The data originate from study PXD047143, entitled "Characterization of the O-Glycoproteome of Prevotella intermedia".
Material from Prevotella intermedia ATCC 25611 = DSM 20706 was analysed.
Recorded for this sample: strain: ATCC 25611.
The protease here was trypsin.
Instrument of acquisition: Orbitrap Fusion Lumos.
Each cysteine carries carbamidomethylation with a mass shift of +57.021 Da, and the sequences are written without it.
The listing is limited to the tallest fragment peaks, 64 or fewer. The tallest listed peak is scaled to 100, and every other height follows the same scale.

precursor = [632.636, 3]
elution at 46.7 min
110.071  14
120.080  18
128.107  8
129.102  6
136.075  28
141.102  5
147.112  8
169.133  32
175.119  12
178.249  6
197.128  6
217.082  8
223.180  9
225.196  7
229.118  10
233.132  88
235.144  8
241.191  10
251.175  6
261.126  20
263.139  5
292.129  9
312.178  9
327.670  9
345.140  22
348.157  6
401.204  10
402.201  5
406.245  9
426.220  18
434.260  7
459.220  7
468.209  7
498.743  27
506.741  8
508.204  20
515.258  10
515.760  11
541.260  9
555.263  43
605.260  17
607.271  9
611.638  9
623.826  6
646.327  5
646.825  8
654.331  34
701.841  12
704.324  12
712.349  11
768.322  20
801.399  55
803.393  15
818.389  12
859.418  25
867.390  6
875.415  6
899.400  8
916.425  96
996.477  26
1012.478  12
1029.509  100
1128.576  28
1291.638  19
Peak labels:
ion	m/z
imm(H)	110.071
imm(F)	120.080
imm(Y)	136.075
y1	175.119
b2-CH4SO	197.128
int. SE	217.082
int. ID	229.118
a2	233.132
int. YV-CO	235.144
b2	261.126
int. YV	263.139
int. QY	292.129
y2	312.178
y5^2+	327.670
int. SEQ	345.140
b3	348.157
y6^2+	401.204
y3	426.220
y8-NH3^2+	506.741
int. SEQY	508.204
y8^2+	515.258
y8^2+ isotope	515.760
b5-CH4SO	541.260
y4	555.263
b5	605.260
y10^2+	646.327
y5	654.331
y11-NH3^2+	701.841
b6-CH4SO	704.324
b6	768.322
y6	801.399
b7-CH4SO	803.393
y13^2+	818.389
b7	867.390
y7-NH3	899.400
y7	916.425
y8-NH3	1012.478
y8	1029.509
y9	1128.576
y10	1291.638
Peptide: M[+15.9949]ISEQYVIDFVENHR (99%)
Matched intensity: 77% | Backbone bonds with an ion: 12 of 14 | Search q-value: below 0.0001 | Neutral mass: 1894.886 Da